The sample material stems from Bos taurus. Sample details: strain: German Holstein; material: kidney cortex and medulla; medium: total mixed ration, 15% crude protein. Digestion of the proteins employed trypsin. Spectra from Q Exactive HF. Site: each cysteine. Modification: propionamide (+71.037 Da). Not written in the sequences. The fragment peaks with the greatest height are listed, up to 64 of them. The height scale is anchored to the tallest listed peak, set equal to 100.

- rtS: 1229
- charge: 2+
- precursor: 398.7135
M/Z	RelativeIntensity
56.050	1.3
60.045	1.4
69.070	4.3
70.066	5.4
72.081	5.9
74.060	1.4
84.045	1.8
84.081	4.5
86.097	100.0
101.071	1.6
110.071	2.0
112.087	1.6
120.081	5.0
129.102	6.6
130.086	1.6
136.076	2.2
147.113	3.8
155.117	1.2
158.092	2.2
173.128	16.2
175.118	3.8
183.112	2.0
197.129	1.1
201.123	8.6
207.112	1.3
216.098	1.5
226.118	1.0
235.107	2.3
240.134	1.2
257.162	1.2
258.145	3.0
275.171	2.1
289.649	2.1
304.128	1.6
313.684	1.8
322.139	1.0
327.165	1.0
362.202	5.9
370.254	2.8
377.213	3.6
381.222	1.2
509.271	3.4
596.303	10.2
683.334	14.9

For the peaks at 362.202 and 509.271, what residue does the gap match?
Measured gap 147.069 versus residue mass 147.068: a match to phenylalanine (F).

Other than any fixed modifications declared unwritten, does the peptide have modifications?
Negative.

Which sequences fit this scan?
#1 ISSFSQK, 0.99

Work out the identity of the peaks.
{"immonium S": 60.045, "immonium Q-NH3": 84.045, "immonium K-NH3": 84.081, "immonium L/I": 86.097, "immonium Q": 101.071, "immonium F": 120.081, "y1-H2O": 129.102, "y1-NH3": 130.086, "y1": 147.113, "a2": 173.128, "b2-H2O": 183.112, "b2": 201.123, "int(SF-CO)": 207.112, "int(SQ)": 216.098, "int(SF)": 235.107, "y2-H2O": 257.162, "y2-NH3": 258.145, "y2": 275.171, "y5-H2O^2": 289.649, "int(SSF-H2O)": 304.128, "int(SSF)": 322.139, "y3": 362.202, "y4": 509.271, "y5": 596.303, "y6": 683.334}

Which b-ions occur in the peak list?
b2.